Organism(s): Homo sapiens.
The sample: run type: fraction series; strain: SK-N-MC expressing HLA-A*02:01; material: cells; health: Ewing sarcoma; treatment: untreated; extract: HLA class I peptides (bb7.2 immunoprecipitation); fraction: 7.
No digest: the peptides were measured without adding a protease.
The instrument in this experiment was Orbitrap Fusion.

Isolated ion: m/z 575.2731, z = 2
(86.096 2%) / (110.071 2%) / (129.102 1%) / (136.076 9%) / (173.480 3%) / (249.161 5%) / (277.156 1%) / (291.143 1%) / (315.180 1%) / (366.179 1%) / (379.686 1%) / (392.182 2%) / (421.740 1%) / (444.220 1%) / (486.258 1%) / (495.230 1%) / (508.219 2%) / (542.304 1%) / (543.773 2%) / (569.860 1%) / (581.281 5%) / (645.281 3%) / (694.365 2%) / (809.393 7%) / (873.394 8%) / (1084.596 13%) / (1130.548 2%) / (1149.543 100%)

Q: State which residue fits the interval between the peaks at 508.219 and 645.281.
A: The step is 137.062; histidine (H) has residue mass 137.059 and matches it.

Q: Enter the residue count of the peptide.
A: It contains 9 residues.

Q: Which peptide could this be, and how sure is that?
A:
1) YLDIHERM(ox)G - high

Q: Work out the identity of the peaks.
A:
1149.543,parent
136.076,imm Y
873.394,y(7)
809.393,y(7)-CH4SO
249.161,a(2)
581.281,y(5)-CH4SO
645.281,y(5)
110.071,imm H
694.365,y(6)-CH4SO
392.182,b(3)
86.096,imm L/I
508.219,y(4)
277.156,b(2)
379.686,y(6) 2+
444.220,y(4)-CH4SO
315.180,y(3)-CH4SO

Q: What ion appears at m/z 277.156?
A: It is b(2) at m/z 277.156: the first 2 residues (YL), charge 1+.